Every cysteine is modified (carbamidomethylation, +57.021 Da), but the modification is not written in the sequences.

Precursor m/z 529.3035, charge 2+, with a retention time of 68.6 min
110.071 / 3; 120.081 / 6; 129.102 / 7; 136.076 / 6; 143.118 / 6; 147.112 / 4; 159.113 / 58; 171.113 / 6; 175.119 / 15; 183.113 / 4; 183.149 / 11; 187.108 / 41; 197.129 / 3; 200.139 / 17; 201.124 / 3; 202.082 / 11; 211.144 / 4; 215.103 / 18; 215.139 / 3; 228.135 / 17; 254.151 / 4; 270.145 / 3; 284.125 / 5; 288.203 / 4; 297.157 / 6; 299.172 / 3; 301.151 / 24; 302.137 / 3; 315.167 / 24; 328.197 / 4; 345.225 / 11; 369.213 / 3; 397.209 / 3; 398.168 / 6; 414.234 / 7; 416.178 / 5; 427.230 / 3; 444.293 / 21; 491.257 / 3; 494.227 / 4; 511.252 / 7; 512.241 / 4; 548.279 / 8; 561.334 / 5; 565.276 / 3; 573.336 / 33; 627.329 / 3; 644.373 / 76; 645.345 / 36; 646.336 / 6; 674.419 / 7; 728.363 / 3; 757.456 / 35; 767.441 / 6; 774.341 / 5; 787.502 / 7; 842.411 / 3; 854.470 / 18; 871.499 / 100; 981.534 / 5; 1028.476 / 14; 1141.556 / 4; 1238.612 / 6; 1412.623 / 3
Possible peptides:
- SVNLAEVGLR, very high, 99%
Intensity explained: 64%; Cleavages seen: 8 of 9; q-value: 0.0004; Observed mass: 1056.592 Da; Specificity: one end was not made by the enzyme; Order not shown by the fragments: S1-V2
Explained peaks:
y1	175.12
y2	288.20
y3	345.23
y4	444.29
y5	573.34
y6	644.37
y7	757.46
y8	871.50
b2	187.11
b3	301.15
b4	414.23
y3-NH3	328.20
y8-NH3	854.47
b3-NH3	284.13
b4-NH3	397.21
a2	159.11
int. GL-CO	143.12
int. GL	171.11
int. NL-CO	200.14
int. NL	228.14
int. NLA	299.17

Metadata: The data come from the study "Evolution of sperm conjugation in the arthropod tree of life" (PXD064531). Recorded for this sample: organism: Cuerna striata; material: spermatostyles (pooled from several males); extract: SDS-PAGE gel slice, in-gel tryptic digest; fraction: gel slice 2. Proteolysis: trypsin. Instrument | Orbitrap Fusion Lumos.